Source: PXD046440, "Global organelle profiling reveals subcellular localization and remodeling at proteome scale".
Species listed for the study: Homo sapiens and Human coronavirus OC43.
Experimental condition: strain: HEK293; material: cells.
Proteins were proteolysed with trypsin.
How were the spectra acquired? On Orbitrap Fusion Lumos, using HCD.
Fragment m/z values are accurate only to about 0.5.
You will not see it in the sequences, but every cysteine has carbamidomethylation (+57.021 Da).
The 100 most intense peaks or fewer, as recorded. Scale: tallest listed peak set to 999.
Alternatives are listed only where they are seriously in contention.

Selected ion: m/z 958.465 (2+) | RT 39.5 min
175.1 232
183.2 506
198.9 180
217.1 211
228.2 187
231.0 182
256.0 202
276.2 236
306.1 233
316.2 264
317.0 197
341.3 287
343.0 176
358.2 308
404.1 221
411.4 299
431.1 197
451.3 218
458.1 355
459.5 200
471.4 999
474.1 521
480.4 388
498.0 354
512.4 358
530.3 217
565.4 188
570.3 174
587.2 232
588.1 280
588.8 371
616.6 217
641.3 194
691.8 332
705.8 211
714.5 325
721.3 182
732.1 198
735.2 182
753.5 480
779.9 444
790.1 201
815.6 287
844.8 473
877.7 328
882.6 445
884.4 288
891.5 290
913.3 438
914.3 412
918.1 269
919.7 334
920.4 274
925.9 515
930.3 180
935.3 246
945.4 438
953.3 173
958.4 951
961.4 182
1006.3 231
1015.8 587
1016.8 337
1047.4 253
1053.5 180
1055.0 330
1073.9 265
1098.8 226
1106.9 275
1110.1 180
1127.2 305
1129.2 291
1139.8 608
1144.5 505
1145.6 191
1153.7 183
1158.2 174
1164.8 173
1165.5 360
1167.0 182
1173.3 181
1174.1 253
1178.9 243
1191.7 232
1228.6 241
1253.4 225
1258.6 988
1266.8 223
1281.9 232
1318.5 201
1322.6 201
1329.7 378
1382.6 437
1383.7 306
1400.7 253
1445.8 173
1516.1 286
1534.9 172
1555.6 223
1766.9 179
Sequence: EAISDAALEATEN[+0.9840]EPLNK 65%
Measured neutral mass: 1914.915 Da
Annotation: 183.2 (b2-18), 471.4 (y4), 587.2 (b6), 753.5 (b8-18), 945.4 (y8), 1258.6 (y11), 1329.7 (y12), 1400.7 (y13), 1445.8 (b14)